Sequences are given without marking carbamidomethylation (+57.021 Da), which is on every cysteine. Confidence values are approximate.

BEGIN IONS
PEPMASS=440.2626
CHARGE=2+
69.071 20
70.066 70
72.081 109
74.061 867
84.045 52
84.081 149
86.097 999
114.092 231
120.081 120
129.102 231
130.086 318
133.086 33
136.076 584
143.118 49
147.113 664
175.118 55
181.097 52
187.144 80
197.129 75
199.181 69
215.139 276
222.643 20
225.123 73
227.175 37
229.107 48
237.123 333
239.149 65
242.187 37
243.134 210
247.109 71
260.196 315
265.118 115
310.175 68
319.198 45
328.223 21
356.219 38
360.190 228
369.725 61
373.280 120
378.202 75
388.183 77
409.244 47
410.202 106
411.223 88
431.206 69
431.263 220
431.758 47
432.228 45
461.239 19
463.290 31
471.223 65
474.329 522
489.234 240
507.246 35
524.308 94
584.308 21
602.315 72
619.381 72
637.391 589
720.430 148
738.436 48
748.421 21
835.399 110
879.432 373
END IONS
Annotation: {"y_1 +K": 147.113, "y_2 +I": 260.196, "y_3 +L": 373.280, "y_4 +T": 474.329, "y_5 +Y": 637.391, "y_5++": 319.198, "y_6 +T": 738.436, "y_6++": 369.725, "b_2 +(fo)-IT": 243.134, "b_4 +YT": 507.246, "y_1-H2O": 129.102, "y_1-NH3": 130.086, "y_2-H2O": 242.187, "y_5-H2O": 619.381, "y_6-H2O": 720.430, "b_2-H2O": 225.123, "b_3-H2O": 388.183, "b_4-H2O": 489.234, "b_5-H2O": 602.315, "a_1": 114.092, "a_2": 215.139, "a_3": 378.202, "LI-CO internal": 199.181, "LI internal": 227.175, "TY-CO internal": 237.123, "TY-H2O internal": 247.109, "TY internal": 265.118, "TLI internal": 328.223, "immonium T": 74.061, "immonium K-NH3": 84.081, "immonium L/I": 86.097, "immonium Y": 136.076}
Candidate sequences:
1. (fo)-ITYTLIK - high
Formula: C42H70N8O12
Calculated monoisotopic mass: 878.5113 Da
Error: -0.8 ppm
Explained intensity: 75%
Neutral mass: 878.511 Da
Order taken from the database: none

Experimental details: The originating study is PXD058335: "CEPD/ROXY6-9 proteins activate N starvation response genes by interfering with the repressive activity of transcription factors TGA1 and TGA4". The sample originates from Arabidopsis thaliana. Proximity labeling (TurboID) was used to identify proteins near the glutaredoxin-like protein ROXY9/CEPD in Arabidopsis roots, to understand how CEPDs activate nitrogen starvation response genes through TGA1/TGA4 transcription factors. Roots from UBQ10:HA2-TurboID-ROXY9 lines (cepd quadruple mutant background) and a UBQ10:HA2-TurboID control line, grown under full-nutrition or full-to-low nitrogen transfer regimes, were biotin-labeled in 4 independent experiments. Proteolytic enzyme: trypsin. Instrument for these spectra: Q Exactive HF. Where isotope peaks gave a fragment's charge, it was converted to its singly charged m/z.